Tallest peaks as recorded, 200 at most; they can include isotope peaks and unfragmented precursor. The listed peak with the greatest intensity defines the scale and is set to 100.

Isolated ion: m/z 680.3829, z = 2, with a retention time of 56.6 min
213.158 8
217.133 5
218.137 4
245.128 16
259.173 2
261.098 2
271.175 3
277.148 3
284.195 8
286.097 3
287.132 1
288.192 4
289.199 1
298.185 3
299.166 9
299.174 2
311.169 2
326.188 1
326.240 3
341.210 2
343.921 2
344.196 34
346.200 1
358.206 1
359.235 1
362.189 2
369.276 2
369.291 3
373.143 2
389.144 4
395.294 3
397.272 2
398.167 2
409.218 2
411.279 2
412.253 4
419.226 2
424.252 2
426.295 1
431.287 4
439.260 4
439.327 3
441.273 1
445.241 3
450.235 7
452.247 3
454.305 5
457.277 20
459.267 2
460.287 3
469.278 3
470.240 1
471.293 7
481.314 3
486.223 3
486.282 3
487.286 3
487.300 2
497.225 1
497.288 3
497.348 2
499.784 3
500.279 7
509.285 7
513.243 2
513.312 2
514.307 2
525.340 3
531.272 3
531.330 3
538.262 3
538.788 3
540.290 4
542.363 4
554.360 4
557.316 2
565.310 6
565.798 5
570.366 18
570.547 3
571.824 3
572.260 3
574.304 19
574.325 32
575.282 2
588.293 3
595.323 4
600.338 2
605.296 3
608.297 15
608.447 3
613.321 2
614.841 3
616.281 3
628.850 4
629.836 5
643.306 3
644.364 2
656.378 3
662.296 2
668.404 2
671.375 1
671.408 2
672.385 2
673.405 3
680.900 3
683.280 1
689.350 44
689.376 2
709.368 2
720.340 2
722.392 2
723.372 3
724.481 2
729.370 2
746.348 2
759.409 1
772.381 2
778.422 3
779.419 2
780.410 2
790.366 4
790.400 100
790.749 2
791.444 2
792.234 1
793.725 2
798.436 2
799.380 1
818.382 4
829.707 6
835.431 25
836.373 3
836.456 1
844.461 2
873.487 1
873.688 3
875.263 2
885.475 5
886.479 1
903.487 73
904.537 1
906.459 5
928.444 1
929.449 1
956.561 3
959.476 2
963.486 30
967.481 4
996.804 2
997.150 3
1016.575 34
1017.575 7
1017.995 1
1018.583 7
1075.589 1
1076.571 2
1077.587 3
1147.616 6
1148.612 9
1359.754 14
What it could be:
1. LVMLLTDSQAIR (0.99)
Monoisotopic mass: 1358.7592 Da
Precursor error: -5.8 ppm
Cleavages seen: 8 of 11
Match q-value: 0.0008
Stretches of unproven order: L1-V2, A10-R12
Annotation: 213.158 (b2) | 245.128 (internal ML) | 271.175 (y2-NH3) | 287.132 (internal SQA) | 326.188 (b3-H2O) | 344.196 (b3) | 359.235 (y3) | 452.247 (y8²⁺) | 457.277 (b4) | 487.300 (y4) | 499.784 (y9-H2O²⁺) | 500.279 (y9-NH3²⁺) | 565.310 (y10-H2O²⁺) | 565.798 (y10-NH3²⁺) | 570.366 (b5) | 574.304 (y10²⁺) | 574.325 (y5) | 614.841 (y11-H2O²⁺) | 671.375 (prec-H2O²⁺) | 671.408 (b6) | 689.350 (y6) | 772.381 (y7-H2O) | 790.400 (y7) | 885.475 (y8-H2O) | 886.479 (y8-H2O isotope) | 903.487 (y8) | 1016.575 (y9) | 1017.575 (y9 isotope) | 1018.583 (y9 2nd isotope) | 1147.616 (y10) | 1359.754 (prec)

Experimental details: Cleaved with trypsin.